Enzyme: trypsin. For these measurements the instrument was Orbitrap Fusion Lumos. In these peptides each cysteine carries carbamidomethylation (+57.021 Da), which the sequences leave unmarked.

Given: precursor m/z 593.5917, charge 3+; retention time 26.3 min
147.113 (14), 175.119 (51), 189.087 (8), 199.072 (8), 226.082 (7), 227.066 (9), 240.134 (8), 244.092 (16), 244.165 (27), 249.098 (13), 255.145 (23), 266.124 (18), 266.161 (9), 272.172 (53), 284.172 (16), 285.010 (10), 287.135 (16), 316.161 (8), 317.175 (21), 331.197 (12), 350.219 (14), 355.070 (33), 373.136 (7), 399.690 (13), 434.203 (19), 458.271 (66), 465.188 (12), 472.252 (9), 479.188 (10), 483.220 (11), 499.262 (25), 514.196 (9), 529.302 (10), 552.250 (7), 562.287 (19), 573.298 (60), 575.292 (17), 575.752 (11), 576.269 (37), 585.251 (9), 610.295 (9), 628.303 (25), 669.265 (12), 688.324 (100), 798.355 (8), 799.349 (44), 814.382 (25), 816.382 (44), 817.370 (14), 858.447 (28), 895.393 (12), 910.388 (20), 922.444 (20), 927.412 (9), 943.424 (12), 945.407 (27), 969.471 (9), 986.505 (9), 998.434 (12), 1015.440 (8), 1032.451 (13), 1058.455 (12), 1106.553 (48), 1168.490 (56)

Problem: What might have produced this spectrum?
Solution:
#1 QKDQCSSEQDDSVPR, 98%

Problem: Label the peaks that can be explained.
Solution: y1+ at 175.119, y2+ at 272.172, y4+ at 458.271, y5+ at 573.298, y6+ at 688.324, y7+ at 816.382, y9+ at 1032.451, y2-NH3+ at 255.145, y7-NH3+ at 799.349, y7-H2O++ at 399.690, y8-H2O+ at 927.412, y9-NH3+ at 1015.440, b2-NH3+ at 240.134, b4-NH3+ at 483.220, EQD internal at 373.136

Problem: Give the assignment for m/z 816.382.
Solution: m/z 816.382, ion y7+, the last 7 residues (QDDSVPR), charge 1+.